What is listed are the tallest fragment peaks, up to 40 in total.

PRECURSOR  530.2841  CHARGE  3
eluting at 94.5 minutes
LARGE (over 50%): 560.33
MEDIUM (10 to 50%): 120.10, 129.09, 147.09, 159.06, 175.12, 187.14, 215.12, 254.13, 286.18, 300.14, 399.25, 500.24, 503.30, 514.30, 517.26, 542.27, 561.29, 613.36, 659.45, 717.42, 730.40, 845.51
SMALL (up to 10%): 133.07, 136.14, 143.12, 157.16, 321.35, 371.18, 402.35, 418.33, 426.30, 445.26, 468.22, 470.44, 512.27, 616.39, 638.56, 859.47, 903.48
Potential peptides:
- TLAIDVMDAVGTNIR (0.99)
Modifications: none
Theoretical neutral mass: 1587.8290 Da
Mass error: +0.9 ppm
Bonds covered: 12 of 14
Residues whose order the peaks leave open: T1-L2, N13-I14
Fragment assignments: y5 (560.33), a2 (187.14), y6 (659.45), b2 (215.12), y4 (503.30), y5 13C (561.29), y8 (845.51), b3 (286.18), b6 (613.36), y5-H2O (542.27), y7 (730.40), y1 (175.12), b4 (399.25), b5 (514.30), y1-H2O (157.16), b8 (859.47), y3 (402.35)

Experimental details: Organisms in this study: Rhizobium sp. Leaf68 and Sphingomonas sp. Leaf257. For digestion, trypsin was used. MS/MS on Orbitrap Fusion, fragmentation by HCD. MS2 resolution: low (0.5 m/z tolerance).